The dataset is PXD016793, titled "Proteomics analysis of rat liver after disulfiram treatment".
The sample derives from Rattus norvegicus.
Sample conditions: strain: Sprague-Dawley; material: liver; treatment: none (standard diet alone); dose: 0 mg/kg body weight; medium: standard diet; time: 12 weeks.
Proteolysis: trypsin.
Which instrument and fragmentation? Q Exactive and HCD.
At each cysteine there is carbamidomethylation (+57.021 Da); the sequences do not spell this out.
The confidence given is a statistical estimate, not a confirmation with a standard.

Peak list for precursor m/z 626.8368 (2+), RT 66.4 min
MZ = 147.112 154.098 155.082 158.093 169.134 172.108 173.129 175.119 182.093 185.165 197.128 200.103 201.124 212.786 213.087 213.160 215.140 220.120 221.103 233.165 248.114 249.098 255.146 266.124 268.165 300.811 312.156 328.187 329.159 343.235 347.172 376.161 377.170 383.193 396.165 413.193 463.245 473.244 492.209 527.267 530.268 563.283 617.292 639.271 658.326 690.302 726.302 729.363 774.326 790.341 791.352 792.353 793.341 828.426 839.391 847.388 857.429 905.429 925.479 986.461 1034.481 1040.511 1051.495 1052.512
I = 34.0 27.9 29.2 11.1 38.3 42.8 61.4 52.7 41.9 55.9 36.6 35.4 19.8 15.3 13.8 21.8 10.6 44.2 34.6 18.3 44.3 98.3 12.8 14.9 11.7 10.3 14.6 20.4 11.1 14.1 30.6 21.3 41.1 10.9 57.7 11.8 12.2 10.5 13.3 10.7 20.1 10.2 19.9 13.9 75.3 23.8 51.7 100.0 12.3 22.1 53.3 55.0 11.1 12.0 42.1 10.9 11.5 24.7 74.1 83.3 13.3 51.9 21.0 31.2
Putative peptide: LVDPVAGAGGPGSR
Probability correct: 0.99
Modifications: none
Chemical formula: C53H89N17O18
Share of listed intensity explained: 30%
Cleavages seen: 8 of 13
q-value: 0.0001
Order not fixed by the main ion series: L1-V2, G7-A8, G10-S13
Peaks accounted for: 158.093 = y1-NH3; 175.119 = y1; 185.165 = a2; 200.103 = AGA internal; 213.160 = b2; 268.165 = PVA internal; 312.156 = VDP internal; 328.187 = b3; 383.193 = DPVA internal; 463.245 = y11 2+; 473.244 = y5; 530.268 = y6; 658.326 = y8; 729.363 = y9; 828.426 = y10; 925.479 = y11; 1040.511 = y12